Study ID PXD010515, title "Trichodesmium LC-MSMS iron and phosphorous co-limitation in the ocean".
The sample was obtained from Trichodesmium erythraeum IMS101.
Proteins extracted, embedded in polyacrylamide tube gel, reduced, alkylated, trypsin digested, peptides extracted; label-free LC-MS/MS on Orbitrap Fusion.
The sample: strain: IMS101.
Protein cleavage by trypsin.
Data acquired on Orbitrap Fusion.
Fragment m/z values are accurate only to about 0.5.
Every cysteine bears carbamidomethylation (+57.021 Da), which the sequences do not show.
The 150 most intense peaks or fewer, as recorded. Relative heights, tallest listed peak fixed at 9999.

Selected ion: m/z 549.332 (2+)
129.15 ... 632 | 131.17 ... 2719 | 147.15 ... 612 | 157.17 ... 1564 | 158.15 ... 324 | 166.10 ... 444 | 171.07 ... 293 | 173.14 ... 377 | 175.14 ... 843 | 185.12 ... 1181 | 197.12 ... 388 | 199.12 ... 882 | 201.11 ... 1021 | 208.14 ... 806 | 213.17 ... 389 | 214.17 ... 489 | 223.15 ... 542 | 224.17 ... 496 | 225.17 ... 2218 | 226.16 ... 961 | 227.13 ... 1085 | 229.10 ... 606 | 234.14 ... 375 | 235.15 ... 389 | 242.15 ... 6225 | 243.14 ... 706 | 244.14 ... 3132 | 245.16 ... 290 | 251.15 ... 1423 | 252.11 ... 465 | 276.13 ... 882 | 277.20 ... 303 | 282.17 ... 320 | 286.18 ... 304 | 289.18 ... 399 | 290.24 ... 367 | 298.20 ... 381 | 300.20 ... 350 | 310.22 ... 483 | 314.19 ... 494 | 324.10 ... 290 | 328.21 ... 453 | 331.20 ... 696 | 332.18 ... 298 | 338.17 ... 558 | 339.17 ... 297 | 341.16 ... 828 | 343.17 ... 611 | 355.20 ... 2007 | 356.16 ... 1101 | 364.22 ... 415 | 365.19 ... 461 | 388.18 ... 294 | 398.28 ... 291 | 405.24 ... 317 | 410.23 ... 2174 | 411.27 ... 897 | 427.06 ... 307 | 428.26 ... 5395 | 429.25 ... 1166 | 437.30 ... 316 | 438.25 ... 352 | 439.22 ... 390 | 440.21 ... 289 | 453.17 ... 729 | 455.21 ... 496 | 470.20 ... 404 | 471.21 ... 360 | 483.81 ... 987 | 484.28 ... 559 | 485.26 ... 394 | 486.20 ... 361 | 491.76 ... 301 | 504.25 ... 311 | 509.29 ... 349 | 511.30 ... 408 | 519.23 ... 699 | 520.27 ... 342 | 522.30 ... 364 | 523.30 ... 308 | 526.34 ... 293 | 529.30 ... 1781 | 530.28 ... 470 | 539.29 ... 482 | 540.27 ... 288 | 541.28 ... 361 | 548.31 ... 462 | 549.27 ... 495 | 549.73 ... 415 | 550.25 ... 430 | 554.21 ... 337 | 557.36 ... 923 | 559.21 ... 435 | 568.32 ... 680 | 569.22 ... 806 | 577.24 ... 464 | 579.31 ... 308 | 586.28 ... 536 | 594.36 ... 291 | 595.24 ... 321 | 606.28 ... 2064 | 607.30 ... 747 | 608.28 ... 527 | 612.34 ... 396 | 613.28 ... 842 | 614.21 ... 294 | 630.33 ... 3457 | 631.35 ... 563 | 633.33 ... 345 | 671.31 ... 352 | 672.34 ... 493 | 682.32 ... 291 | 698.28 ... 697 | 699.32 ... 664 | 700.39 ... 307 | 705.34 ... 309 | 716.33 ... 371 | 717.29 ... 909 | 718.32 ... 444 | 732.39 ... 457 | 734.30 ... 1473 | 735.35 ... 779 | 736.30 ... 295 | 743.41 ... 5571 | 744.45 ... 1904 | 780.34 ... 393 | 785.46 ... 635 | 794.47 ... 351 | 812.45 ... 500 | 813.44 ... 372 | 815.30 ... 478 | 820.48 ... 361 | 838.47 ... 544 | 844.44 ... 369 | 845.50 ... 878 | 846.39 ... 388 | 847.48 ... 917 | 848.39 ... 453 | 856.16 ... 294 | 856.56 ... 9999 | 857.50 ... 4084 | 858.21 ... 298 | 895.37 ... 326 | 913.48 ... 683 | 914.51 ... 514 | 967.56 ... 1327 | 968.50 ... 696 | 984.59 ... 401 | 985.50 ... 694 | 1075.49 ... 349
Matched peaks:
856.56: y8
242.15: b2
743.41: y7
428.26: y4
857.50: y8 isotope
630.33: y6
244.14: y2
225.17: b2-NH3
410.23: y4-H2O
355.20: b3
744.45: y7 isotope
529.30: y5
967.56: y9-NH3
429.25: y4 isotope
227.13: y2-NH3
483.81: y9-H2O++
613.28: y6-NH3
569.22: b5
331.20: y3
968.50: y9-NH3 isotope
147.15: y1
631.35: y6 isotope
338.17: b3-NH3
838.47: y8-H2O
314.19: y3-NH3
214.17: a2
530.28: y5 isotope
511.30: y5-H2O
984.59: y9
612.34: y6-H2O
614.21: y6-NH3 isotope
Proposed sequence: LQLLTTPSPK (confidence 0.99)
Molecular formula: C50H88N12O15 | Calculated monoisotopic mass: 1096.6492 Da | Intensity explained: 49% | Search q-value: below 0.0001 | Protein's organism: Trichodesmium erythraeum | Measured neutral mass: 1096.649 Da